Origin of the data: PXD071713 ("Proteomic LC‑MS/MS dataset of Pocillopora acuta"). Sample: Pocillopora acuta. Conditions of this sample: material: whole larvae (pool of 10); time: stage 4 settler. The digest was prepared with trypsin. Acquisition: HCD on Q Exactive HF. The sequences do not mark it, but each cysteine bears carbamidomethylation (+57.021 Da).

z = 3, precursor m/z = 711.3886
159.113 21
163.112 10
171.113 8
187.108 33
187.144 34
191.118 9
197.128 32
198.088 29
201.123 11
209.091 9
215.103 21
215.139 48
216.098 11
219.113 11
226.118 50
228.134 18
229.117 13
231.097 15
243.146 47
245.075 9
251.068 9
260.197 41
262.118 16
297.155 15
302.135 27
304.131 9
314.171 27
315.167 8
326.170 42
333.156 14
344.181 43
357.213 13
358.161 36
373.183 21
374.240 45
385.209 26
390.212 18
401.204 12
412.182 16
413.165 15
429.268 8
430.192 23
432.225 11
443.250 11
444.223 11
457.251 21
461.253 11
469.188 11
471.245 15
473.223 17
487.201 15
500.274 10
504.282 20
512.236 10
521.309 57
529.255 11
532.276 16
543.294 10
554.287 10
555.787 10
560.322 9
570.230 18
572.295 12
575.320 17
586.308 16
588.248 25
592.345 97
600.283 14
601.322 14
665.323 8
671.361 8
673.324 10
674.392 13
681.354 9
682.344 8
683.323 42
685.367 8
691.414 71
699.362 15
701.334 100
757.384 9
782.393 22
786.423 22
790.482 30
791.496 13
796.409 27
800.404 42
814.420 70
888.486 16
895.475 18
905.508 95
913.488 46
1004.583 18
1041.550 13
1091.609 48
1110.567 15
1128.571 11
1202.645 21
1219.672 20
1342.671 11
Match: ITEIEDLVQSVDVVAFNKL
ID confidence: near certain
Mods: none
Cleavages seen: 15 of 18
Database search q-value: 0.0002
Source protein: Translation elongation factor EF1B beta/delta subunit guanine nucleotide exchange domain-containing protein (pdam_00017797, A0A3M6UNT4)
Measured neutral mass: 2131.144 Da
Residues the ladder does not order: I1-T2, I4-E5, K18-L19
Fragment ions:
b6+ 701.33
y5+ 592.35
y8+ 905.51
y6+ 691.41
b7+ 814.42
y4+ 521.31
b2+ 215.14
y10+ 1091.61
internal NK 243.15
b8+ 913.49
y3+ 374.24
b3+ 344.18
b3-H2O+ 326.17
b6-H2O+ 683.32
y2+ 260.20
internal IED 358.16
a2+ 187.14
internal SV 187.11
b2-H2O+ 197.13
y7+ 790.48
internal QS-H2O 198.09
internal VDV 314.17
b7-H2O+ 796.41
internal SVD 302.14
internal DVVA 385.21
internal QSVD 430.19
a7+ 786.42
internal VD 215.10
y11-NH3+ 1202.65
internal SV-CO 159.11
y11+ 1219.67
y4-NH3+ 504.28
y9+ 1004.58
internal FNK 390.21
b8-H2O+ 895.48
internal VQ 228.13
internal TEIE 473.22
y5-NH3+ 575.32
y8-NH3+ 888.49
internal FN 262.12
b5+ 586.31
internal IEDL 471.25
internal EIED 487.20
internal VQS-H2O 297.16
b10-H2O+ 1110.57
internal TE 231.10
internal AFN 333.16
y3-NH3+ 357.21
y6-NH3+ 674.39
internal DL 229.12
b9+ 1041.55
internal SVDV 401.20
internal AFNK 461.25
internal DL-CO 201.12
internal AF 219.11
internal QS 216.10
b10+ 1128.57
internal VAFN 432.23
b12+ 1342.67
internal AF-CO 191.12
internal ED 245.08
internal VQS 315.17
internal VA 171.11